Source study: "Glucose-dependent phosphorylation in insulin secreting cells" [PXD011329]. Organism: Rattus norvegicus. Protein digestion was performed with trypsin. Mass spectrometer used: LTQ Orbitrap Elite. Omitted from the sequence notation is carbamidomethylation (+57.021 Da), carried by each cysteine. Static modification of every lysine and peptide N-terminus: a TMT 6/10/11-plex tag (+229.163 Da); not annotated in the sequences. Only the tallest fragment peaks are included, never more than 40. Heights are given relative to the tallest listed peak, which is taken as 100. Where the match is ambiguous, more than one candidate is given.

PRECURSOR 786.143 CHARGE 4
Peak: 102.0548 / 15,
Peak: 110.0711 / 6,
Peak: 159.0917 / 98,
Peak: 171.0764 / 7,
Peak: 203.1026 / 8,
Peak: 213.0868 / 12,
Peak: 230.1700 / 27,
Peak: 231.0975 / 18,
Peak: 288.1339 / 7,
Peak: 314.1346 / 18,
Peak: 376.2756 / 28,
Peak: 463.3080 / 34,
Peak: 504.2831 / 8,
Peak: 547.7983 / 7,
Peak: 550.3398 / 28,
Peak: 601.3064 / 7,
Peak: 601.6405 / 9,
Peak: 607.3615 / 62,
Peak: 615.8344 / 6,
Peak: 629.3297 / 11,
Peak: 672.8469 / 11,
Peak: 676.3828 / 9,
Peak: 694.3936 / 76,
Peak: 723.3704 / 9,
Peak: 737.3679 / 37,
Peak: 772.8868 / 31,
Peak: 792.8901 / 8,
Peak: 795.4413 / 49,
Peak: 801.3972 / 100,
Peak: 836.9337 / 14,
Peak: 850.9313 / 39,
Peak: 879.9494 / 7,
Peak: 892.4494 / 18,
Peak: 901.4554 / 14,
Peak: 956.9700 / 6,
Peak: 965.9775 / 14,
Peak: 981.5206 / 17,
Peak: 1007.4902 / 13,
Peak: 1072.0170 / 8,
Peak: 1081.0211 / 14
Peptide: RIEHNQSYSEAGVTETEWTSGSSK, very strong, 99%
PTMs: only the fixed ones
Formula: C128[13C]8H211N35[15N]2O48
Matched intensity: 93%
Cleavages seen: 17 of 23
Measured neutral mass: 3140.543 Da
Stretches of unproven order: R1-Q6, T16-E17
Fragment assignments:
y1	376.2756
y2	463.3080
y3	550.3398
y4	607.3615
y5	694.3936
y6	795.4413
y7	981.5206
b6 2+	504.2831
b7 2+	547.7983
b8 2+	629.3297
b9 2+	672.8469
b10 2+	737.3679
b11 2+	772.8868
b12 2+	801.3972
b13 2+	850.9313
b14 2+	901.4554
b14 3+	601.3064
b15 2+	965.9775
b17 2+	1081.0211
y5-H2O	676.3828
b12-NH3 2+	792.8901
b14-H2O 2+	892.4494
b15-H2O 2+	956.9700
b16-H2O 2+	1007.4902
b17-H2O 2+	1072.0170
TE-CO internal	203.1026
TE-H2O internal	213.0868
TE internal	231.0975
WT internal	288.1339
immonium E	102.0548
immonium H	110.0711
immonium W	159.0917
whole tag	230.1700
b14 3+ isotope	601.6405